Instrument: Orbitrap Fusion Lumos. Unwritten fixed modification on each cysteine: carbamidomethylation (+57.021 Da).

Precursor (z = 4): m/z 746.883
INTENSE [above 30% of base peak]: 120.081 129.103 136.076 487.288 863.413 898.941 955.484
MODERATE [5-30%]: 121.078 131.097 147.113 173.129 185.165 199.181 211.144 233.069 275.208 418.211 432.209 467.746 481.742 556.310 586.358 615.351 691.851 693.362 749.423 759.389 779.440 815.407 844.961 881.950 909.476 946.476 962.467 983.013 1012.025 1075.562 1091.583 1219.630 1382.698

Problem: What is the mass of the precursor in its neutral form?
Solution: A neutral mass of 2983.503 Da follows from (m/z − 1.00728) × 4.

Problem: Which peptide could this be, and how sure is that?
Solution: {"FCKQEGLVLLADEVYQENVYVPDKK": "near certain"}

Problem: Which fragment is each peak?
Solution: 487.288 = y4+ | 863.413 = b7+ | 136.076 = immonium Y | 120.081 = immonium F | 898.941 = y15++ | 955.484 = y16++ | 129.103 = y1-H2O+ | 749.423 = y6+ | 275.208 = y2+ | 1382.698 = y11+ | 586.358 = y5+ | 1075.562 = b9+ | 481.742 = b8++ | 1091.583 = y9+ | 691.851 = y11++ | 147.113 = y1+ | 432.209 = b7++ | 1219.630 = y10+

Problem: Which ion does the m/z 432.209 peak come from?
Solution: At m/z 432.209 the ion is b7++, which denotes the first 7 residues (FCKQEGL), charge 2+.